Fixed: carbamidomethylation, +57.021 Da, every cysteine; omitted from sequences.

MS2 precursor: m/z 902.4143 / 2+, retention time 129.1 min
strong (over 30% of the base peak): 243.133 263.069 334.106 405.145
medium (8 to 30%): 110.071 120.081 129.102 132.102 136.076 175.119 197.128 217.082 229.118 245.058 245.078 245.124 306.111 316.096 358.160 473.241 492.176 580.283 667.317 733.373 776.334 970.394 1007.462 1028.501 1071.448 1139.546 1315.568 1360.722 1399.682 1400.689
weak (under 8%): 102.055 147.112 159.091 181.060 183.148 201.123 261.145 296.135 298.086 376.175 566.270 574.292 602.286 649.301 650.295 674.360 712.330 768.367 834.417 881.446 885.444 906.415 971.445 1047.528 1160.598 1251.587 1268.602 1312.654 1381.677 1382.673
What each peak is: {"Imm-E": 102.055, "Imm-H": 110.071, "Imm-F": 120.081, "y1": 132.102, "int. LD-CO": 201.123, "int. DE-CO": 217.082, "int. LD": 229.118, "y2-H2O": 243.133, "b2-H2O": 245.058, "int. DE": 245.078, "y2": 261.145, "b2": 263.069, "int. GHT": 296.135, "a3": 306.111, "b3-H2O": 316.096, "b3": 334.106, "y3-H2O": 358.160, "y3": 376.175, "b4": 405.145, "int. PFLD": 473.241, "b5": 492.176, "int. PFLDE": 602.286, "b8-CH4SO": 712.330, "y6": 733.373, "b8": 776.334, "y7": 834.417, "b10": 970.394, "y9": 1028.501, "b11": 1071.448, "y12": 1312.654, "b13": 1315.568, "y13-H2O": 1381.677, "y13-NH3": 1382.673, "y13": 1399.682, "y13 M+1": 1400.689}
ID: (+27.99)-SM(+15.99)AASGNLGHTPFLDEL
Probability: 75%
Other possibilities: S(+27.99)M(+15.99)AASGNLGHTPFLDEL (10%)
Localization is not certain.
Protein match: Cytochrome b-c1 complex subunit 2, mitochondrial (Uqcrc2, Q9DB77)
Taxon: Mus musculus

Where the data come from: Taxonomy: Mus musculus. Enzymatic digestion was performed using trypsin.